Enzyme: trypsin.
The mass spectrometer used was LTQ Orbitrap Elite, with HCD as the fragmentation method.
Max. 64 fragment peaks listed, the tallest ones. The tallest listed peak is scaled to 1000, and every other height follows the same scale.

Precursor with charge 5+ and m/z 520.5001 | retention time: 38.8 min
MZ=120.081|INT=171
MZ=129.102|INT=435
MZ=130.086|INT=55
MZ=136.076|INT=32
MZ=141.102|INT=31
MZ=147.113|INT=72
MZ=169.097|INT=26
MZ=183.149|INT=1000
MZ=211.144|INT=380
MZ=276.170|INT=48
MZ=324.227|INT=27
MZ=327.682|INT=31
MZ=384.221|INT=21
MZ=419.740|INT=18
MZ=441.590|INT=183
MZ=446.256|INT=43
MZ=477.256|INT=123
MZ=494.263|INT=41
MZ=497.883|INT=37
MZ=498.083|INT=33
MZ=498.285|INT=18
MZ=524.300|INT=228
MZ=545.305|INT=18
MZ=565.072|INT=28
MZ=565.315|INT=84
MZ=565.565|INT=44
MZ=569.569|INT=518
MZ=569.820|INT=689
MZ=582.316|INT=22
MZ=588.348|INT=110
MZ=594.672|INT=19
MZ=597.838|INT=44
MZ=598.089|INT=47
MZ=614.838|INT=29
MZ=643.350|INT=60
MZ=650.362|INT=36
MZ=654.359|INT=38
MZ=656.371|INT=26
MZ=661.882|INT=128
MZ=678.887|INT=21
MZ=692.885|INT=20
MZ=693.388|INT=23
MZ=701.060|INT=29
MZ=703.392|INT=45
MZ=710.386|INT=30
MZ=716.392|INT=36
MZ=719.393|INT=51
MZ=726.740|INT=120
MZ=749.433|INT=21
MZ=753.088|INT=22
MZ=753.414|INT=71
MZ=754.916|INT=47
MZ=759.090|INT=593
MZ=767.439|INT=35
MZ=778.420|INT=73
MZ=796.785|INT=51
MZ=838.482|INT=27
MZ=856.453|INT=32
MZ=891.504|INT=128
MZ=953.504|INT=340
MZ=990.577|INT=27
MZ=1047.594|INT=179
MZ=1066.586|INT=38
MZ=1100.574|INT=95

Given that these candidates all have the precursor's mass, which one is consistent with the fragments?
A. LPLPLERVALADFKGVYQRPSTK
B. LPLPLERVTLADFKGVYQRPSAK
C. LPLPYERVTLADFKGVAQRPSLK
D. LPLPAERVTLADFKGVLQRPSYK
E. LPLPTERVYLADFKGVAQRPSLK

D: LPLPAERVTLADFKGVLQRPSYK. Match counts for b and y ions: 8 for A, 6 for B, 6 for C, 19 for D and 6 for E.

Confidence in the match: 0.99
Matched peaks: 183.149 (a2), 759.090 (y20³⁺), 129.102 (y1-H2O), 211.144 (b2), 524.300 (y9²⁺), 441.590 (y11³⁺), 1047.594 (y9), 120.081 (immonium F), 661.882 (y11²⁺), 891.504 (y7), 726.740 (y19³⁺), 588.348 (y10²⁺), 778.420 (y6), 147.113 (y1), 130.086 (y1-NH3), 796.785 (y21³⁺), 719.393 (y12²⁺), 276.170 (FK internal), 754.916 (y13²⁺), 703.392 (b13-H2O²⁺), 446.256 (y7²⁺), 494.263 (y4), 654.359 (PAERVT internal), 497.883 (y22⁵⁺), 650.362 (y5), 767.439 (b14-H2O²⁺), 498.083 (y22⁵⁺ iso1), 136.076 (immonium Y), 141.102 (PA-CO internal), 710.386 (y12-H2O²⁺), 324.227 (b3), 990.577 (y8), 169.097 (PA internal), 498.285 (y22⁵⁺ iso2)